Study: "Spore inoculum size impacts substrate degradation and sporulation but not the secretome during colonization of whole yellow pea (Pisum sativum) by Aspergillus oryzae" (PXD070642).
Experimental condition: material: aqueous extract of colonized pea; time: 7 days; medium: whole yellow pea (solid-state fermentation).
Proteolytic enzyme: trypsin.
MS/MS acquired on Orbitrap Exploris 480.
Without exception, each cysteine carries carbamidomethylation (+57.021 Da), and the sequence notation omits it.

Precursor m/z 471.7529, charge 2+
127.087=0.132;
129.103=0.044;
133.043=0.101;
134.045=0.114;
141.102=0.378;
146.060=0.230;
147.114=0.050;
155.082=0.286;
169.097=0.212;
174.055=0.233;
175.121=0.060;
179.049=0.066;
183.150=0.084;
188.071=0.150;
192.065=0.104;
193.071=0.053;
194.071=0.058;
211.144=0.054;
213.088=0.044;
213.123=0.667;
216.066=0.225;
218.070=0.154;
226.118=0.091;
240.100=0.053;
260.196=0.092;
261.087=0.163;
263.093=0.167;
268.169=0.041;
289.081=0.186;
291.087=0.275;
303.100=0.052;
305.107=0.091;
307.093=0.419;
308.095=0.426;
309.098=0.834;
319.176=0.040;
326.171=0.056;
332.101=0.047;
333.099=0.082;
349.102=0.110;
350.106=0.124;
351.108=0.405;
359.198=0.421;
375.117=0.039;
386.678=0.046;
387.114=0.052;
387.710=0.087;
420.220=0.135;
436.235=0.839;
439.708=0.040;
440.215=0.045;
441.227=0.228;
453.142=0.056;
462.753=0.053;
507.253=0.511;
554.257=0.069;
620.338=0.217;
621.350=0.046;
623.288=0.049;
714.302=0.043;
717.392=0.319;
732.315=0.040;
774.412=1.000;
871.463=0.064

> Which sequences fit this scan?
APGPLSTSGR (firm, 99%)

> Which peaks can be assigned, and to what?
y1 +R 175.12, y3 +SG 319.18, y4 +T 420.22, y5 +S 507.25, y6 +L 620.34, y7 +P 717.39, y7^2+ 359.20, y8 +G 774.41, y8^2+ 387.71, y9 +P 871.46, y9^2+ 436.24, b2 +AP 169.10, b3 +G 226.12, a2 141.10, precursor-H2O^2+ 462.75, int. GPL 268.17

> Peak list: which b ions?
b2 and b3.